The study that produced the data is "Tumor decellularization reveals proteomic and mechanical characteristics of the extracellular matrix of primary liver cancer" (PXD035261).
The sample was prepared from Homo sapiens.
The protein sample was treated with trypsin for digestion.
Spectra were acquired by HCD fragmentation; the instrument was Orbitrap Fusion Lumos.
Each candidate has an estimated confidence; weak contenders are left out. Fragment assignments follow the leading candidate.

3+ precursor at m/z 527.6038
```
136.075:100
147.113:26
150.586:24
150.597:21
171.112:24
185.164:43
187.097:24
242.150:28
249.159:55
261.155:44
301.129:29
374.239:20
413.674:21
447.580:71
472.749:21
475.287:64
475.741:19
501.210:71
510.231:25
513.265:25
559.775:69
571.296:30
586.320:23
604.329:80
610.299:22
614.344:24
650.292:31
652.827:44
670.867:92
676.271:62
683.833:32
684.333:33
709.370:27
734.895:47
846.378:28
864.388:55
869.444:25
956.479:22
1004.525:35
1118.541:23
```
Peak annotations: 147.113 is y1 +K; 261.155 is y3 +GG; 374.239 is y4 +L; 475.287 is y5 +T; 604.329 is y6 +E; 1004.525 is y10; 571.296 is y11++ +H; 652.827 is y12++ +Y; 709.370 is y13++ +L; 864.388 is b7; 586.320 is y6-H2O; 846.378 is b7-H2O; 249.159 is a2; 171.112 is int. LG; 301.129 is int. YH; 136.075 is immonium Y
Candidate sequences: {"YLYHGQ(deam)TLETLGGK": "95%"}
Theoretical neutral mass: 1579.7882 Da
Precursor mass error: +0.9 ppm
Intensity explained: 44%
Species: Homo sapiens
Order not fixed by the main ion series: G5-T7